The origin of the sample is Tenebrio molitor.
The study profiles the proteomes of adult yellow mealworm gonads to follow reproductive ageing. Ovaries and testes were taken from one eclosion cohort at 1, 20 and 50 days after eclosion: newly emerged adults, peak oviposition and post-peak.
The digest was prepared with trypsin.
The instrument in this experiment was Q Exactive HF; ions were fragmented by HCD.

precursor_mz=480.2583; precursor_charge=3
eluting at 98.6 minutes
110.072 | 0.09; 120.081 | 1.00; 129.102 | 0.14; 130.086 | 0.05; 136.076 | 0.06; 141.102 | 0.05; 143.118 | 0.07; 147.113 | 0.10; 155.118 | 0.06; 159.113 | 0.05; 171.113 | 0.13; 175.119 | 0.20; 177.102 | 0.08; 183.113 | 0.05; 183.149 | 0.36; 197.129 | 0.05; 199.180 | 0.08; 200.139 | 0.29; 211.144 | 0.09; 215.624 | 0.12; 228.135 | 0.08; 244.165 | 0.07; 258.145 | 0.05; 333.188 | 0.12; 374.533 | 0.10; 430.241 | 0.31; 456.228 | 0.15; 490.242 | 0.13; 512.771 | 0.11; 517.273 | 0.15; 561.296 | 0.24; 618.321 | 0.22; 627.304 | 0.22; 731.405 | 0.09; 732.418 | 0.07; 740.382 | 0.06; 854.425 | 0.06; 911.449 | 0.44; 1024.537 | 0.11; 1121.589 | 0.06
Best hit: IGFPIGNLHWER
Conf.: 0.99
Mods: none; Theoretical neutral mass: 1437.7517 Da; Matched intensity: 67%; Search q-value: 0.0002; Precursor neutral mass: 1437.753 Da
Marked peaks:
110.072 | 0.09 [immonium H]; 120.081 | 1.00 [immonium F]; 129.102 | 0.14 [?]; 130.086 | 0.05 [?]; 136.076 | 0.06 [?]; 141.102 | 0.05 [?]; 143.118 | 0.07 [a2]; 147.113 | 0.10 [?]; 155.118 | 0.06 [?]; 159.113 | 0.05 [?]; 171.113 | 0.13 [b2]; 175.119 | 0.20 [y1]; 177.102 | 0.08 [?]; 183.113 | 0.05 [?]; 183.149 | 0.36 [internal PI-28]; 197.129 | 0.05 [?]; 199.180 | 0.08 [?]; 200.139 | 0.29 [internal NL-28]; 211.144 | 0.09 [internal PI]; 215.624 | 0.12 [?]; 228.135 | 0.08 [internal NL]; 244.165 | 0.07 [?]; 258.145 | 0.05 [?]; 333.188 | 0.12 [?]; 374.533 | 0.10 [y9(3+)]; 430.241 | 0.31 [?]; 456.228 | 0.15 [y7(2+)]; 490.242 | 0.13 [y3]; 512.771 | 0.11 [y8(2+)]; 517.273 | 0.15 [?]; 561.296 | 0.24 [y9(2+)]; 618.321 | 0.22 [?]; 627.304 | 0.22 [y4]; 731.405 | 0.09 [?]; 732.418 | 0.07 [?]; 740.382 | 0.06 [y5]; 854.425 | 0.06 [y6]; 911.449 | 0.44 [y7]; 1024.537 | 0.11 [y8]; 1121.589 | 0.06 [y9]